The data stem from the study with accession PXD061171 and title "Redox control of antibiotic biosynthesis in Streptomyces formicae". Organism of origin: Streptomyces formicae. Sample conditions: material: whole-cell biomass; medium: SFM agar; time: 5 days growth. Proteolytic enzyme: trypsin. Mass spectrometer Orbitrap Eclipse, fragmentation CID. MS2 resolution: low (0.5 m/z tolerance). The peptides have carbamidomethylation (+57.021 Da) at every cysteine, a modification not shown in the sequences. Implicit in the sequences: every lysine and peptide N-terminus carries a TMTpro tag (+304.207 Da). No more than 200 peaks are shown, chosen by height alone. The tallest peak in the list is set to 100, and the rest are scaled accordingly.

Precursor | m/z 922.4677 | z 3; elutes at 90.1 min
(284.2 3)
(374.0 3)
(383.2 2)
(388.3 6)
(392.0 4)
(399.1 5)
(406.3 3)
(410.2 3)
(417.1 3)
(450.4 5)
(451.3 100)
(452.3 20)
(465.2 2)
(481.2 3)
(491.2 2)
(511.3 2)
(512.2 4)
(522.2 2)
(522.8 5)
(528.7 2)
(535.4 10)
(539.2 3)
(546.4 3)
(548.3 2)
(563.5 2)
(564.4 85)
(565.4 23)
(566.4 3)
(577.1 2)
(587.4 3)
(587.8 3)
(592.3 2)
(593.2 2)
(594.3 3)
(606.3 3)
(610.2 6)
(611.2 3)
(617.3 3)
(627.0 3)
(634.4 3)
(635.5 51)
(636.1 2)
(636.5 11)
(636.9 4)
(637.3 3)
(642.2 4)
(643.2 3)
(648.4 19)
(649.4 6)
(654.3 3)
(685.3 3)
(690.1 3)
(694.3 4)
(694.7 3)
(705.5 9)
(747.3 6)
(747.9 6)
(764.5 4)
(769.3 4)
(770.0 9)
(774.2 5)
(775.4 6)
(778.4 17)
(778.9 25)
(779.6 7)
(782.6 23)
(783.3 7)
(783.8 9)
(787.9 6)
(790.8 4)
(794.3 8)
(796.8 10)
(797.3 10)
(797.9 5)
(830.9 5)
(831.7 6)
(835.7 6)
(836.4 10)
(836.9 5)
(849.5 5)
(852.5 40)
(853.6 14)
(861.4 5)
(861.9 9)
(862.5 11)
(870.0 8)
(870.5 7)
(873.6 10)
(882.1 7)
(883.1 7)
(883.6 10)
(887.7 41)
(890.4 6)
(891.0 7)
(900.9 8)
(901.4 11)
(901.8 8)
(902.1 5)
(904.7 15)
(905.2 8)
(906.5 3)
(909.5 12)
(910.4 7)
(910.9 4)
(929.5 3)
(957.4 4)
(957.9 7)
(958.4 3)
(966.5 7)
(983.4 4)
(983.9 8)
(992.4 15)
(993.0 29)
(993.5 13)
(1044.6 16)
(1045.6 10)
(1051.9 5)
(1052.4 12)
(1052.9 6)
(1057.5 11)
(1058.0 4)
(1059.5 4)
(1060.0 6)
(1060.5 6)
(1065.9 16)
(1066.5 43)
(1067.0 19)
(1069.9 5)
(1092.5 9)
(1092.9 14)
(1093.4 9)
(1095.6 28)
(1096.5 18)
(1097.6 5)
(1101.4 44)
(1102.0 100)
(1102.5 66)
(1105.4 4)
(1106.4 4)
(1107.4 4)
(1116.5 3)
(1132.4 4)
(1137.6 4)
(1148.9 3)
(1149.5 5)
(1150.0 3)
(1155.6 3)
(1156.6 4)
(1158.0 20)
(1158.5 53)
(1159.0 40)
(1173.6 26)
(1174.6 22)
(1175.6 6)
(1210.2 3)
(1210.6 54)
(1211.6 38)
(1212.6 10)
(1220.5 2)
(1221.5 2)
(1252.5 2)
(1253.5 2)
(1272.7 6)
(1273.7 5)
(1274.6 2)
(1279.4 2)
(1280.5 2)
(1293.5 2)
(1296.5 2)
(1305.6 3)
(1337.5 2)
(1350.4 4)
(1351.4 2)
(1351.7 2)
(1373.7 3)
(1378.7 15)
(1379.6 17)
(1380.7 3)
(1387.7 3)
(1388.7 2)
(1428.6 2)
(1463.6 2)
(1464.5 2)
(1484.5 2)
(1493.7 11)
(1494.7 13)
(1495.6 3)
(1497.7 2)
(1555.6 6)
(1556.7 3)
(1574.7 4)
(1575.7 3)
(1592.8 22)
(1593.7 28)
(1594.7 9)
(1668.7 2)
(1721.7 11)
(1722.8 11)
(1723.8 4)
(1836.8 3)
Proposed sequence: TELGFGGEDPADVEDM[Oxidation]FALK
Confidence: secure
Modified residues: oxidation on M16
Calculated monoisotopic mass: 2764.3763 Da
Mass error: +1.8 ppm
Share of listed intensity explained: 51%
Backbone bonds with an ion: 18 of 19
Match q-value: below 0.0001
Protein match: Methionine synthase (KY5_1460c, A0A291Q4M2)
Position in protein: 1105-1124
Species: Streptomyces formicae
Residues whose order the peaks leave open: P10-A11
Peak identities:
406.3	b1
451.3	y1
452.3	y1 iso1
535.4	b2
546.4	y2-H2O
564.4	y2
565.4	y2 iso1
635.5	y3
648.4	b3
649.4	b3 iso1
705.5	b4
764.5	y4-H2O
778.4	y11^2+
782.6	y4
797.3	b13^2+
836.4	y12^2+
852.5	b5
853.6	b5 iso1
861.9	b14^2+
900.9	y13^2+
909.5	b6
910.4	b6 iso1
929.5	y5
966.5	b7
992.4	b16^2+
1044.6	y6
1045.6	y6 iso1
1059.5	y17^2+
1066.5	b17^2+
1092.5	b18-H2O^2+
1095.6	b8
1096.5	b8 iso1
1102.0	b18^2+
1155.6	y7-H2O
1156.6	y7-NH3
1158.5	b19^2+
1173.6	y7
1174.6	y7 iso1
1210.6	b9
1211.6	b9 iso1
1272.7	y8
1273.7	y8 iso1
1378.7	b11
1387.7	y9
1388.7	y9 iso1
1493.7	b12
1494.7	b12 iso1
1592.8	b13
1721.7	b14
1722.8	b14 iso1
1836.8	b15